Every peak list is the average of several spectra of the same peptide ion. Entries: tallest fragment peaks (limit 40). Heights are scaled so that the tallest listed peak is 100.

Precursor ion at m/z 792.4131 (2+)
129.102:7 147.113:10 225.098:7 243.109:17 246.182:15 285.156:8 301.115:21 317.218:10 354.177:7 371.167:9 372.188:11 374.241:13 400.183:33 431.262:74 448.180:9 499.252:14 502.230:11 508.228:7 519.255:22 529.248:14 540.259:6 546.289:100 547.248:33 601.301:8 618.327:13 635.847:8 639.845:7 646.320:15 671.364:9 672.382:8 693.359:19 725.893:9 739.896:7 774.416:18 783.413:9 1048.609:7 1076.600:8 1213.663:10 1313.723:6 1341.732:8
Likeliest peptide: GFTPLRPGHLHGAHS (99%)
Chemical formula: C71H106N24O18; Order not shown by the fragments: G1-T3, P4-R6, P7-L10
Assignments:
129.102 7 n/a
147.113 10 n/a
225.098 7 y2-H2O
243.109 17 y2
246.182 15 n/a
285.156 8 n/a
301.115 21 n/a
317.218 10 n/a
354.177 7 n/a
371.167 9 y4
372.188 11 n/a
374.241 13 n/a
400.183 33 n/a
431.262 74 n/a
448.180 9 n/a
499.252 14 n/a
502.230 11 n/a
508.228 7 y5
519.255 22 n/a
529.248 14 n/a
540.259 6 n/a
546.289 100 n/a
547.248 33 n/a
601.301 8 n/a
618.327 13 n/a
635.847 8 b12^2
639.845 7 y12^2
646.320 15 n/a
671.364 9 b13^2
672.382 8 b6
693.359 19 n/a
725.893 9 n/a
739.896 7 b14^2
774.416 18 n/a
783.413 9 precursor-H2O^2
1048.609 7 a10
1076.600 8 b10
1213.663 10 b11
1313.723 6 a13
1341.732 8 b13

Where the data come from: Sample origin: Escherichia coli. Fragmented by HCD.